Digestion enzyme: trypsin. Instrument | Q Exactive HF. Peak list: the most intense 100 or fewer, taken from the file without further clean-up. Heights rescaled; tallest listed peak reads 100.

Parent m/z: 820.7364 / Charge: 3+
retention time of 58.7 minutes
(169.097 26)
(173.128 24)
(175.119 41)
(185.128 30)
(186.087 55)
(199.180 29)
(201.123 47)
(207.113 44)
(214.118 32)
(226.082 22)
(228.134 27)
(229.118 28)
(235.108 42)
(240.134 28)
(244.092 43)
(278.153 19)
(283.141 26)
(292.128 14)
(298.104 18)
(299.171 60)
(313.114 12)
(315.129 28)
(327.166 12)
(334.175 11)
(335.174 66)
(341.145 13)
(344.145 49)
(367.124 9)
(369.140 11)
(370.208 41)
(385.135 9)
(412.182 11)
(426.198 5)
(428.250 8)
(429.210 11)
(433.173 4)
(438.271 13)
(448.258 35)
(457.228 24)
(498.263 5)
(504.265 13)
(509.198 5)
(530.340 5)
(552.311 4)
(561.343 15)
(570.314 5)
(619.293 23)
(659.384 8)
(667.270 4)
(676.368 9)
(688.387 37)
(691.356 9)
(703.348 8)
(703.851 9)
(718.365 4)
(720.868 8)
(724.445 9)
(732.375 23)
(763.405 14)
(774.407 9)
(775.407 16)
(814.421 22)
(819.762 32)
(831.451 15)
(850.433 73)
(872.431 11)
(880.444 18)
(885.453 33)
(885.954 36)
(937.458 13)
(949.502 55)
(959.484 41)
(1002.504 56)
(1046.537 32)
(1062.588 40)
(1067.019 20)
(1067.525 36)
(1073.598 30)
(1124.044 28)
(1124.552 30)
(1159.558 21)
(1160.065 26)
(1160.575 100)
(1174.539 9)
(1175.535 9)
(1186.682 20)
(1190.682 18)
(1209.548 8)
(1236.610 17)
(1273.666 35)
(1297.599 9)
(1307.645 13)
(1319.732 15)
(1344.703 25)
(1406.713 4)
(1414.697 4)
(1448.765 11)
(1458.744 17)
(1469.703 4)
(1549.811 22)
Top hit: AAANESFGYTEEKLVSSDIIGMK
Reliability: 99%
Formula: C107H170N26O38S
Theoretical neutral mass: 2459.1890 Da
Error: -0.7 ppm
Matched intensity: 34%
Bond coverage: 18 of 22
Measured neutral mass: 2459.187 Da
Residues the ladder does not order: S6-F7, G8-Y9, M22-K23
Annotation:
- 850.43: y8
- 335.17: y3
- 1002.50: y18^2+
- 949.50: y9
- 1062.59: y10
- 885.95: y16^2+ 13C
- 1067.53: y19^2+ 13C
- 448.26: y4
- 885.45: y16^2+
- 214.12: b3
- 1124.55: y20^2+ 13C
- 1124.04: y20^2+
- 315.13: internal-ANE
- 1160.07: y21^2+ 13C
- 1549.81: y14
- 1159.56: y21^2+
- 1067.02: y19^2+
- 278.15: y2
- 1190.68: y11
- 775.41: y14^2+
- 1319.73: y12
- 561.34: y5
- 292.13: internal-SFG
- 763.41: y7
- 1448.77: y13
- 676.37: y6